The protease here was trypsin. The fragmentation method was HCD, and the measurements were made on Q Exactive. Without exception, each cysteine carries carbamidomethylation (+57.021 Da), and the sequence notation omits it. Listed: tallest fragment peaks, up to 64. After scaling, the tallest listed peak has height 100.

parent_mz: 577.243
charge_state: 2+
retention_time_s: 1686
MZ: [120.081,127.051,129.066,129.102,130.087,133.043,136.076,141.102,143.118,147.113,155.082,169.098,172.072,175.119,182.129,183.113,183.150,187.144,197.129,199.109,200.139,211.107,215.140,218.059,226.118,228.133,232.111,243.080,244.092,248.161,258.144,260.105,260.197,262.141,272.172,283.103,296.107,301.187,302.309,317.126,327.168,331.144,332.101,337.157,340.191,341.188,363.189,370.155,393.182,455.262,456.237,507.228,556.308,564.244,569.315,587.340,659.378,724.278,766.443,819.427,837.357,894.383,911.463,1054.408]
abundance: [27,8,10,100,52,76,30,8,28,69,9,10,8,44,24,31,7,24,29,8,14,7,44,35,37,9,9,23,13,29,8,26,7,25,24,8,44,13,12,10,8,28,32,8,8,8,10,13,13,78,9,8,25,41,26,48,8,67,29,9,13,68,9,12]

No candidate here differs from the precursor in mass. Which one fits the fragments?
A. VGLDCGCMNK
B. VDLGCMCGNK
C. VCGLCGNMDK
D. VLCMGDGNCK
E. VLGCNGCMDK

C
b and y ions that find a matching peak: 2 for A, 2 for B, 11 for C, 2 for D and 5 for E.

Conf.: 0.99
Labelled peaks:
  129.102 y(1)-H2O
  130.087 y(1)-NH3
  133.043 imm(C(cam))
  147.113 y(1)
  232.111 a(2)
  260.105 b(2)
  262.141 y(2)
  317.126 b(3)
  331.144 int. CGL
  332.101 int. CGN
  393.182 y(3)
  507.228 y(4)
  564.244 y(5)
  724.278 y(6)
  837.357 y(7)
  894.383 y(8)
  1054.408 y(9)